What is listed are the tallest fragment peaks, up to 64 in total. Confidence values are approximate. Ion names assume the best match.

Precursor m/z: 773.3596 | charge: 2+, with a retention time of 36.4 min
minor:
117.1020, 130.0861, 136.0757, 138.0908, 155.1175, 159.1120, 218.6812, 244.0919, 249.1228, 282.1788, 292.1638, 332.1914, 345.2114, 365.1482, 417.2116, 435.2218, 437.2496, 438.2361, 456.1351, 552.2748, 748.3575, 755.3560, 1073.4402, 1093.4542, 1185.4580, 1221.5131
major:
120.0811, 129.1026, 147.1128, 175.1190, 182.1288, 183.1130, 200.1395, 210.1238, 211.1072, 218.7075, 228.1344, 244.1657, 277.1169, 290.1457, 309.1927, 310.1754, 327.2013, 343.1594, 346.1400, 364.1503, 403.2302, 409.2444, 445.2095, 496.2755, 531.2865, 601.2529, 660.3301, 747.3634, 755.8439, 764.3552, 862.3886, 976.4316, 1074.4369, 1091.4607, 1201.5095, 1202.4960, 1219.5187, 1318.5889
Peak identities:
y1 +R: 175.1190
y2 +D: 290.1457
y11: 1318.5889
b2 +QV: 228.1344
b2-18: 210.1238
b2-17: 211.1072
a2: 200.1395
p-18^2: 764.3552
Likeliest peptide: QVPMDM(ox)DPGIRDR
Certainty: fair
Alternatives: QVPM(ox)DMDPGIRDR (speculative)
Same sequence; the site is what is uncertain.
Observed mass: 1544.705 Da

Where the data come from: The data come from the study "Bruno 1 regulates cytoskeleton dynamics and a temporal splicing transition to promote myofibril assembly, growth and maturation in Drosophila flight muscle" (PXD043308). The sample is from Drosophila melanogaster. Experimental condition: material: flight muscle. The digestion used trypsin. Recorded with HCD fragmentation (instrument: Q Exactive HF).